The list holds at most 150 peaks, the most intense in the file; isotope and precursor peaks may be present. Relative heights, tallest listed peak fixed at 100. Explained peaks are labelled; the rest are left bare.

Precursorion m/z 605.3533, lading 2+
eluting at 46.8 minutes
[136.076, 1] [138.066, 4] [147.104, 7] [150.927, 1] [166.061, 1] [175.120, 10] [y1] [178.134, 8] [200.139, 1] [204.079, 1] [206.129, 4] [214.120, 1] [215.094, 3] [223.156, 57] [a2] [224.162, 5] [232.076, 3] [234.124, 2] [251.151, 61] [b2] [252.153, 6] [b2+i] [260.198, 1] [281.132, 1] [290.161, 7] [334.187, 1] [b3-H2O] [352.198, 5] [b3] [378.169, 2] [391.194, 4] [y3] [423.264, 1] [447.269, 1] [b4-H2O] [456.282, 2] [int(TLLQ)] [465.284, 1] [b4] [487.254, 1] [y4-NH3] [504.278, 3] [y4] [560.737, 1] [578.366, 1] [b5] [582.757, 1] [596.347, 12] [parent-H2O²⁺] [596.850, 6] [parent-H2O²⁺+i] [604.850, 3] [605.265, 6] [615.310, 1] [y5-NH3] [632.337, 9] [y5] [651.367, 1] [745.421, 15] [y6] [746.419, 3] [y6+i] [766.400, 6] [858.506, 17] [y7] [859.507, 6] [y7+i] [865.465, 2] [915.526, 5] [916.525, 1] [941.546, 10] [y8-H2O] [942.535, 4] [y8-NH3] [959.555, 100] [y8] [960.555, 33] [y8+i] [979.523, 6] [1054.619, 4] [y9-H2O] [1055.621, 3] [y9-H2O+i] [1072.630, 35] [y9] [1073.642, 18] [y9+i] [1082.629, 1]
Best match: HLTLLQLSER
How sure: high
Other possibilities: none close
Chemical formula: C53H92N16O16
Monoisotopic mass: 1208.6877 Da
Mass error: +3.6 ppm
Bond coverage: 8 of 9
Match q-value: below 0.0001
Organism: Brucella abortus
Neutral mass: 1208.692 Da

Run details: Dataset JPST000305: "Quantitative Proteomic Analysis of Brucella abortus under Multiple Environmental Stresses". organism=Brucella abortus. Conditions of this sample: strain: 104-M; material: cells. The peptides result from digestion with trypsin. Instrument | Q Exactive.